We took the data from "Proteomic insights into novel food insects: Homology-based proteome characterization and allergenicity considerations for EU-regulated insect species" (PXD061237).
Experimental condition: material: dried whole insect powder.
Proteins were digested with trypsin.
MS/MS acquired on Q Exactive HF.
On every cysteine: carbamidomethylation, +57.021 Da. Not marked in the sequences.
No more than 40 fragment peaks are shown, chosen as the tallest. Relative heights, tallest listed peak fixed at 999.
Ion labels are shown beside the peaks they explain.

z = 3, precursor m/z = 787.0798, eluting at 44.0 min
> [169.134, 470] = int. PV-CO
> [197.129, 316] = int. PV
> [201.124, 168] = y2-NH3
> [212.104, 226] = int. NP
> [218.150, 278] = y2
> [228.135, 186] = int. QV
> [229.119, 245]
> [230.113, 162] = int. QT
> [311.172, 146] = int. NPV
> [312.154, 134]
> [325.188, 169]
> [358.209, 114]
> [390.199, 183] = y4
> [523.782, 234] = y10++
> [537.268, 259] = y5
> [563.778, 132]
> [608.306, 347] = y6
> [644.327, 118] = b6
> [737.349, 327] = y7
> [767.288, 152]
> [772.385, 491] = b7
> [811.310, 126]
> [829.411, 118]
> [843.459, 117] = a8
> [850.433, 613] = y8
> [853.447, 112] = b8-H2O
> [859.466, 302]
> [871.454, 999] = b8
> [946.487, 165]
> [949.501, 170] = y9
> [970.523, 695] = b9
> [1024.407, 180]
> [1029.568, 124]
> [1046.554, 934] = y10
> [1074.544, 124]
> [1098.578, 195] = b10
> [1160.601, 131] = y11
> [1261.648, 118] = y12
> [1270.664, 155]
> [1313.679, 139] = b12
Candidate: KGTLEDQVVQTNPVLEAFGN(+0.98)AK, probability 98%
Theoretical neutral mass: 2358.2067 Da
Explained intensity: 78%
Bonds covered: 14 of 21
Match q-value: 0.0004
Precursor neutral mass: 2358.218 Da